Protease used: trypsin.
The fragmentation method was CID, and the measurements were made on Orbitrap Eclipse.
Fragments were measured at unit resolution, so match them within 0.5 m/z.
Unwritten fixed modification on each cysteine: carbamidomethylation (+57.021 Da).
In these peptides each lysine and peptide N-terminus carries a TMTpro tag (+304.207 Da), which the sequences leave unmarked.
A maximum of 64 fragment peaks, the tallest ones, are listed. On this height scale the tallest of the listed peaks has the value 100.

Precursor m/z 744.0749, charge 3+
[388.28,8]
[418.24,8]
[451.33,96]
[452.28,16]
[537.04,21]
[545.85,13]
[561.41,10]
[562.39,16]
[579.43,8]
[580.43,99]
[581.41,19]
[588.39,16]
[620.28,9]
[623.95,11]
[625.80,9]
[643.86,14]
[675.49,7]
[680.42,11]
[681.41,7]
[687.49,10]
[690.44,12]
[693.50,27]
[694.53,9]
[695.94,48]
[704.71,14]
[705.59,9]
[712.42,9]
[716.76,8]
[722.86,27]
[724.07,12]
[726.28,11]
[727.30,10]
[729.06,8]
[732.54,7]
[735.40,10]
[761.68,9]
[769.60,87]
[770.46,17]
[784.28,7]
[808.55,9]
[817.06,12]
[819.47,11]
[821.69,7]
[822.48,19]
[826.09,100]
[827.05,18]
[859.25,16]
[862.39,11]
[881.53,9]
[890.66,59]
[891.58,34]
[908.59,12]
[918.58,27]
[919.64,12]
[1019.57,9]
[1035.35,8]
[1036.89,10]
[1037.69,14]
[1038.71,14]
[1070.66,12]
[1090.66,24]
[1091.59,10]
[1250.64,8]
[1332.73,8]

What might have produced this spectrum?
1. AIACVVTACSAELEK (confidence 99%)

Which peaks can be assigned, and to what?
ion	m/z
y1	451.33
y2	580.43
y3	693.50
y4	822.48
b5	819.47
b6	918.58
b7	1019.57
b8	1090.66
b8²⁺	545.85
b9	1250.64
b9²⁺	625.80
b12²⁺	769.60
b13²⁺	826.09
b14²⁺	890.66
y3-H2O	675.49
b8-H2O²⁺	537.04
b11-H2O²⁺	695.94
b13-H2O²⁺	817.06
b14-H2O²⁺	881.53
y1+i	452.28
y2+i	581.41
y3+i	694.53
b6+i	919.64
b8+i	1091.59